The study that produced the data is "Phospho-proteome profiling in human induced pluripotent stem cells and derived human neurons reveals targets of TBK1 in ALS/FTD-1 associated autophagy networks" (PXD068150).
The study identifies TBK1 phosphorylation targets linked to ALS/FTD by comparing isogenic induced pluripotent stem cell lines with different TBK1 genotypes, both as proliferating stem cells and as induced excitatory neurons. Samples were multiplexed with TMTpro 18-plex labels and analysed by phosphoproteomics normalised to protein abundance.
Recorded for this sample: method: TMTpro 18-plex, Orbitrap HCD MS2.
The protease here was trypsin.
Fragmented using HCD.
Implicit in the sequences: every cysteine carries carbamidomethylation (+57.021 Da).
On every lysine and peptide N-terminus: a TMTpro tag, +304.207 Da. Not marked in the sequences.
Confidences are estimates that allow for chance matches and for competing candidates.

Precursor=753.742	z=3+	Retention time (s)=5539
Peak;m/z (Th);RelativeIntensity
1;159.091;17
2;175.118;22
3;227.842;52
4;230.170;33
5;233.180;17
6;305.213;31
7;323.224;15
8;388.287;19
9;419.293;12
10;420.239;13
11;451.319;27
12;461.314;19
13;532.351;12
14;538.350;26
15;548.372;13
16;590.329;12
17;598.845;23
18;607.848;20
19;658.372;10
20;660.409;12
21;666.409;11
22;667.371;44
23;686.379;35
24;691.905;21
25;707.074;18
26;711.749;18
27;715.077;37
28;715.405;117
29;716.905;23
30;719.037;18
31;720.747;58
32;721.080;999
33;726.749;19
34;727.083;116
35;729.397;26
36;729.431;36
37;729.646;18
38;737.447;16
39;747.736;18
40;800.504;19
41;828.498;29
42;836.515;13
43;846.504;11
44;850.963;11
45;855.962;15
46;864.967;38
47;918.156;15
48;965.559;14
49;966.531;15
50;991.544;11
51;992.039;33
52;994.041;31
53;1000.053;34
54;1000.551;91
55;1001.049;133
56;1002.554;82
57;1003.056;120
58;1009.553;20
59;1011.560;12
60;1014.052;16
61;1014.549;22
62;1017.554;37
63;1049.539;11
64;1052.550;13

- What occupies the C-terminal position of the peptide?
  Lysine, written K.

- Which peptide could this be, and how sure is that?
  RAQS(+79.97)VPRDEVAQSK
Assignment confidence: firm
Other contenders: nothing close

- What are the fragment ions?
  305.21  whole tag
451.32  y1
461.31  b1
532.35  b2
538.35  y2
598.85  b8-98^2
658.37  y9-18^2
660.41  b3
666.41  y3
667.37  y9^2
716.91  y10^2
721.08  p-98^3
729.43  b4-98
737.45  y4
747.74  p-18^3
828.50  b5-98
836.52  y5
850.96  y13-98^2
855.96  b13-98^2
965.56  y6